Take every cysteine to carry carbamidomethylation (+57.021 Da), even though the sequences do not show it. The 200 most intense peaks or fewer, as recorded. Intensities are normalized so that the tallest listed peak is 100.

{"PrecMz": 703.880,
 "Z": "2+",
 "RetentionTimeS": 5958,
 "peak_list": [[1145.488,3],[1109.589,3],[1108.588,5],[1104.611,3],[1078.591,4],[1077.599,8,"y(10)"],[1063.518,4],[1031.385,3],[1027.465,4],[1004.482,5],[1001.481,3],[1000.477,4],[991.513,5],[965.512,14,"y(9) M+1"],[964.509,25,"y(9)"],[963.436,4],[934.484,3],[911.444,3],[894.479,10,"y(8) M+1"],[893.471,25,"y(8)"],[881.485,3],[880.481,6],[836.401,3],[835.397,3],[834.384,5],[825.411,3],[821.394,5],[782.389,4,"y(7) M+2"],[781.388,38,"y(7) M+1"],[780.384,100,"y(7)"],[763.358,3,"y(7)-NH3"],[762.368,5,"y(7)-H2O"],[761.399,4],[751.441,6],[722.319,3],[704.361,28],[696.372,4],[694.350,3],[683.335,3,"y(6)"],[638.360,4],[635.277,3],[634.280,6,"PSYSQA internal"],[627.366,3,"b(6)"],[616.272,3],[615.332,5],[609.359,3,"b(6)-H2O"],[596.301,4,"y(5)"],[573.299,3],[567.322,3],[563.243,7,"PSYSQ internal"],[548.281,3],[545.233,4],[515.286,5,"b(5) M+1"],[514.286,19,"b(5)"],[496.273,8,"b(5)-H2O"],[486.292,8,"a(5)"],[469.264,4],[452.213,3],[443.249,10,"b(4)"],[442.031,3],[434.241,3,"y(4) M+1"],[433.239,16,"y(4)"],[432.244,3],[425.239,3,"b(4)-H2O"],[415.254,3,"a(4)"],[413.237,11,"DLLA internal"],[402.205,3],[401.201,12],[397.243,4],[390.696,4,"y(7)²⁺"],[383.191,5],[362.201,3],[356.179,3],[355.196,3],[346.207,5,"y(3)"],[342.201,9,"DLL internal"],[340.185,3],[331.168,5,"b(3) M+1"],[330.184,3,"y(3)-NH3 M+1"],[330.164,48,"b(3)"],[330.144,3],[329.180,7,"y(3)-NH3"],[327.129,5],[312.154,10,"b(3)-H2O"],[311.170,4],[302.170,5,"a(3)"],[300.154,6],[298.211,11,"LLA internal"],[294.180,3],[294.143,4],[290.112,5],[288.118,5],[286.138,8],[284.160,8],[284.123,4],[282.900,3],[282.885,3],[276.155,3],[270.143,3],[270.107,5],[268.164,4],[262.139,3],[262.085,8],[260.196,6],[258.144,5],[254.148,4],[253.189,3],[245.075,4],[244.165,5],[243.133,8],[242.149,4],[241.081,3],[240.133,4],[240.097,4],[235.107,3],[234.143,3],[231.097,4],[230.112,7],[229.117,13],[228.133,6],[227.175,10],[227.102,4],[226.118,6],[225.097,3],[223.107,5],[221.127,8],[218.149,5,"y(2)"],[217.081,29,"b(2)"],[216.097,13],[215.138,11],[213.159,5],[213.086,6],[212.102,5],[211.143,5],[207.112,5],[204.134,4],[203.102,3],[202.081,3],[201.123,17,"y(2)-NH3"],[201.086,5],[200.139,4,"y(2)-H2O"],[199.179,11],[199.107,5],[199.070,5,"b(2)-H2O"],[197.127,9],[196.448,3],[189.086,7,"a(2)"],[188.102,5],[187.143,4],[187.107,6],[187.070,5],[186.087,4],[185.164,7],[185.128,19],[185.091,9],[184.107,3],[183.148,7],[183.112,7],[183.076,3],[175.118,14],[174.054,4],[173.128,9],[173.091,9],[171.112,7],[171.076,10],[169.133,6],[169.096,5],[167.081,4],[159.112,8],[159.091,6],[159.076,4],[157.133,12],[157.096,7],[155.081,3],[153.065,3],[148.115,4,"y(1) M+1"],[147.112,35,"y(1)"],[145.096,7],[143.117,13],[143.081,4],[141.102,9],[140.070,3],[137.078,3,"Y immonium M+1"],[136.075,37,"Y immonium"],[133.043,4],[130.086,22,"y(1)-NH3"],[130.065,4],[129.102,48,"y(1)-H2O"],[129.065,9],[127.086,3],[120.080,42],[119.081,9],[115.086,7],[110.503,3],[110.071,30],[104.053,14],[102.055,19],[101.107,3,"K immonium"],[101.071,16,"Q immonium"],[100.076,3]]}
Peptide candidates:
1. TDLLALPSYSQAK: 99%
Formula: C63H103N15O21 | Intensity explained: 44% | Protein's organism: Sparus aurata | Precursor neutral mass: 1405.745 Da | Order not fixed by the main ion series: T1-D2

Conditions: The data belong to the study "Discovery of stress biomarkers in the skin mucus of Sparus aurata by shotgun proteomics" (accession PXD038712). Sample: Sparus aurata. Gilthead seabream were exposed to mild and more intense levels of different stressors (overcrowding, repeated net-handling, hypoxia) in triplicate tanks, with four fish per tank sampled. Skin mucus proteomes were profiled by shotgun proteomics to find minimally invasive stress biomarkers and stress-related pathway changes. Sample details: material: skin mucus; treatment: hypoxia. The proteins had been digested by trypsin. Instrument used: Q Exactive.